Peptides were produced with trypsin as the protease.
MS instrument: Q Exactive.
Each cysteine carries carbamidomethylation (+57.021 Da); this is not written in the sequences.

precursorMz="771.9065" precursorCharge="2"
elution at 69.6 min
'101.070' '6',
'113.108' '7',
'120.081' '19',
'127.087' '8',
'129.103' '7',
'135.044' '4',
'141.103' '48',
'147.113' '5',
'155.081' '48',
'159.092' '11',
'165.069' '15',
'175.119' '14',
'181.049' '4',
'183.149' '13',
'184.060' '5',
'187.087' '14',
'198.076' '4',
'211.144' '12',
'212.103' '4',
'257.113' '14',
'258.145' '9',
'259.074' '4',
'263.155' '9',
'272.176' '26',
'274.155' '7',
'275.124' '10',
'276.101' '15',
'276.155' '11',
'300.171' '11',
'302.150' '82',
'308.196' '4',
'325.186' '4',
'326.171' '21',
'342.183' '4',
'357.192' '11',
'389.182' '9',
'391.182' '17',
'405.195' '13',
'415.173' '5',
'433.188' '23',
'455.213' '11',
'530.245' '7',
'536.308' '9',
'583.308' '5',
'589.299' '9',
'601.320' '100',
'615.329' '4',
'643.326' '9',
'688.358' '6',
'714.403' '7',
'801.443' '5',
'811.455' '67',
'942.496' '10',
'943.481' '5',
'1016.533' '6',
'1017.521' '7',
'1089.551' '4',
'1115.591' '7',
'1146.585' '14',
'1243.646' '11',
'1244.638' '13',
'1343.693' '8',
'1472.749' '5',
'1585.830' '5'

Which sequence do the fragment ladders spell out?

The precursor sits at m/z 771.9065 with charge 2+, so the neutral mass is 1541.798 Da.

Take water plus a proton (19.018) as the start and read the y series from the C-terminus:
y1 147.113: +128.095 = K
y2 276.155: +129.042 = E
y3 391.182: +115.027 = D
y(n) 714.403: +323.221 = residues not identified by this step
y(n) 811.455: +97.052 = P
y(n) 1089.551: +278.096 = a gap, perhaps D + Y, or F + M
y(n) 1146.585: +57.034 = G
y(n) 1243.646: +97.061 = P
End of the y ladder to MH+: 299.16 = a gap, perhaps L/I + W

b series (read from the N-terminus; start 1.007, a proton):
b2 300.171: +299.164 = a gap, perhaps L/I + W
b(n) 601.320: +301.149 = residues not identified by this step
b(n) 942.496: +341.176 = residues not identified by this step

Given the precursor mass, the b ion at 601.320 and the y ion at 1089.551 break bonds that are 147.06 apart: F
Given the precursor mass, the b ion at 601.320 and the y ion at 811.455 break bonds that are 131.04 apart: M
Given the precursor mass, the b ion at 942.496 and the y ion at 714.403 break bonds that are 113.09 apart: L/I
Given the precursor mass, the b ion at 942.496 and the y ion at 391.182 break bonds that are 210.14 apart: a gap, perhaps L/I + P

That gives [299.164]PGFMPL[210.14]DEK; these steps do not settle the rest. Any L could be I.

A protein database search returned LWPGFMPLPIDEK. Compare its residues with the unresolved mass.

LW weighs 299.163, for the gap of 299.164.
PI weighs 210.137, for the gap of 210.14.
Its calculated mass is 1541.795 Da, and the precursor gives 1541.798.

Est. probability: 99%
Annotated peaks: 120.081 (immonium F), 129.103 (y1-18), 147.113 (y1), 159.092 (immonium W), 258.145 (y2-18), 272.176 (a2), 276.155 (y2), 300.171 (b2), 302.150 (internal-PGF), 308.196 (internal-PLP), 326.171 (internal-PID), 342.183 (internal-MPL), 391.182 (y3), 433.188 (internal-PGFM), 455.213 (internal-PIDE), 530.245 (internal-PGFMP), 536.308 (internal-PLPID), 583.308 (b5-18), 601.320 (b5), 643.326 (internal-PGFMPL), 714.403 (y6), 811.455 (y7), 942.496 (b8), 1089.551 (y9), 1146.585 (y10), 1243.646 (y11)